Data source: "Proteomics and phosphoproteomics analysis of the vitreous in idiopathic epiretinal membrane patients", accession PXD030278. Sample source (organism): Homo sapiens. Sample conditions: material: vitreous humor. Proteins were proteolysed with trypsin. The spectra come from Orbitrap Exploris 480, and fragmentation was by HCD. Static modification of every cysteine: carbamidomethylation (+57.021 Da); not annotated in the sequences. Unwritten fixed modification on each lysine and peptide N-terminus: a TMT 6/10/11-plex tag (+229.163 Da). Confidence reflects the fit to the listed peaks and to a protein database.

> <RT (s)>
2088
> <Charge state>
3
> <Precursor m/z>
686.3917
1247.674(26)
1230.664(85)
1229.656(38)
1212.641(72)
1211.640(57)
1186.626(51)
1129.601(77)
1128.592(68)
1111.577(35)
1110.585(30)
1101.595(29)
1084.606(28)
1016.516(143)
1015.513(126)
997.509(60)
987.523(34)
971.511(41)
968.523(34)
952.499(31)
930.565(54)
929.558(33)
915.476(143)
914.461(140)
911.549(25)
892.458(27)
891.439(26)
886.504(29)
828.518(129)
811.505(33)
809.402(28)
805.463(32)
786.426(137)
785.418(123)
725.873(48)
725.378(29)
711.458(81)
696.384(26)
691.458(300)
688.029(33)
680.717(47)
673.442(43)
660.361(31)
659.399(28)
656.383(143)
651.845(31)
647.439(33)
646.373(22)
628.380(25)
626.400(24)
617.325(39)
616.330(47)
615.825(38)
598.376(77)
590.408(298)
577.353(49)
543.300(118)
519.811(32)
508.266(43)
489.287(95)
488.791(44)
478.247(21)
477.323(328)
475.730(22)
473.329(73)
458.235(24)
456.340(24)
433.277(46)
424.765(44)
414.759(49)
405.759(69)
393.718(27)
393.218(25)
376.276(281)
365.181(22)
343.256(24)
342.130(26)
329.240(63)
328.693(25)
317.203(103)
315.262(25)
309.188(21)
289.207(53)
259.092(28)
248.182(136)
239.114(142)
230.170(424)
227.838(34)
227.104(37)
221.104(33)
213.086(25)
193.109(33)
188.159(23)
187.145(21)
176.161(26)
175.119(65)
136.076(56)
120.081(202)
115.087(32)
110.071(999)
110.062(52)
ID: SPELEETLTHTITK (firm)
Share of listed intensity explained: 62%
Bond coverage: 12 of 13
Species: Homo sapiens
Specificity: one end was not made by the enzyme
Order not shown by the fragments: P2-E3
What each peak is: 376.276 y1, 477.323 y2, 590.408 y3, 691.458 y4, 828.518 y5, 414.759 y5++, 929.558 y6, 317.203 b1, 543.300 b3, 656.383 b4, 785.418 b5, 914.461 b6, 1015.513 b7, 1128.592 b8, 1229.656 b9, 673.442 y4-H2O, 405.759 y5-H2O++, 911.549 y6-H2O, 997.509 b7-H2O, 1110.585 b8-H2O, 1211.640 b9-H2O, 725.378 b11-H2O++, 289.207 a1, 987.523 a7, 680.717 precursor-NH3+++, 221.104 TH-H2O internal, 227.104 PE internal, 239.114 TH internal, 259.092 EE internal, 110.071 Imm-H, 230.170 tag ion, 725.873 b11-H2O++ iso1, 1016.516 b7 iso1, 1129.601 b8 iso1, 1212.641 b9-H2O iso1